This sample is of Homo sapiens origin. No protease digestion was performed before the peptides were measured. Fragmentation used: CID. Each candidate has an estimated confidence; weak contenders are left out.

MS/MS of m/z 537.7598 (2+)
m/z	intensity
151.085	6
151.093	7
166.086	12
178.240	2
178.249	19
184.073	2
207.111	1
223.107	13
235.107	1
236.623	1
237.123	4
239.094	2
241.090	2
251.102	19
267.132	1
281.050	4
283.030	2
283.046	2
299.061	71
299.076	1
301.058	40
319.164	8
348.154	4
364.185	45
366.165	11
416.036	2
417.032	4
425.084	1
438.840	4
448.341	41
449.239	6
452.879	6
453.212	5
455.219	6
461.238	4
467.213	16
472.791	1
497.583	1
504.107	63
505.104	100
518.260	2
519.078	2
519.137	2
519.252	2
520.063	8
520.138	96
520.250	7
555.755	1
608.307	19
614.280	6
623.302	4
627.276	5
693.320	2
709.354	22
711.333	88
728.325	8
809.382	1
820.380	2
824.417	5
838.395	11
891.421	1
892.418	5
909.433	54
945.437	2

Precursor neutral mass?
By the relation M = (m/z − 1.00728) × 2, M is 1073.505 Da.

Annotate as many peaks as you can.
[(166.086, "y1"), (237.123, "y2"), (366.165, "y3"), (467.213, "y4"), (614.280, "y5"), (711.333, "y6"), (824.417, "y7"), (251.102, "b2"), (364.185, "b3"), (461.238, "b4"), (608.307, "b5"), (709.354, "b6"), (838.395, "b7"), (909.433, "b8"), (348.154, "y3-H2O"), (693.320, "y6-H2O"), (820.380, "b7-H2O"), (891.421, "b8-H2O"), (223.107, "a2")]

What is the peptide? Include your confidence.
SYLPFTEAF 99%

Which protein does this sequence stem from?
Selenoprotein N (SELENON, Q9NZV5), residues 429 to 437.

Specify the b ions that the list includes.
b2, b3, b4, b5, b6, b7 and b8.

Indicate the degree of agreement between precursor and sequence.
With a calculated m/z of 537.7608, the error comes to -1.8 ppm.

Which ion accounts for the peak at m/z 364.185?
That's b3 at m/z 364.185, in other words the first 3 residues (SYL), charge 1+.